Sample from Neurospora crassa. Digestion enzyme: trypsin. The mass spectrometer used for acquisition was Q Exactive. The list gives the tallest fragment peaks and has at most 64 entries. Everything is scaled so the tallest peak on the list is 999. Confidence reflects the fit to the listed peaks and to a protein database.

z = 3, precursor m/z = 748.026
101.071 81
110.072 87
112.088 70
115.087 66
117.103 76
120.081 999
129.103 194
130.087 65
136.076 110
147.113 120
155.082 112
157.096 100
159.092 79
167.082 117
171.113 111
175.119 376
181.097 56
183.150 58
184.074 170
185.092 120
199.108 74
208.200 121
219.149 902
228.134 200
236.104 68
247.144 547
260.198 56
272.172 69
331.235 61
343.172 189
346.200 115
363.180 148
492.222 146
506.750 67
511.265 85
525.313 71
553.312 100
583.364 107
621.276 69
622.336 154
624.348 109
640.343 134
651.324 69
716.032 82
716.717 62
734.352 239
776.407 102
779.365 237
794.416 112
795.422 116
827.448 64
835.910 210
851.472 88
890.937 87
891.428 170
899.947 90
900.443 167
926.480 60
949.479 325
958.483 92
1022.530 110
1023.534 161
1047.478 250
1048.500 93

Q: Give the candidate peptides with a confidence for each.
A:
1. FVVQLGERVS(+79.97)PTDIEEGMR (99%)

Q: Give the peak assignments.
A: {"175.12": "y1", "363.18": "y3", "492.22": "y4", "621.28": "y5", "734.35": "y6", "1047.48": "y9", "247.14": "b2", "779.37": "y14-98^2", "835.91": "y15-98^2", "899.95": "y16-98^2", "949.48": "y17-98^2", "219.15": "a2", "171.11": "internal LG", "181.10": "internal PT-18", "199.11": "internal PT", "228.13": "internal VQ", "343.17": "internal GER", "101.07": "immonium Q", "112.09": "immonium R-17", "120.08": "immonium F", "900.44": "y16-98^2 M+1"}

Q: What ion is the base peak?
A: The peak at m/z 120.081 is the ion immonium F, which here means the immonium ion of phenylalanine.

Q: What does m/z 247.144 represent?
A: m/z 247.144 represents b2, namely the first 2 residues (FV), charge 1+.

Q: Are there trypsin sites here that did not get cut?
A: The peptide has 1, after R8.

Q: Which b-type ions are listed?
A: b2.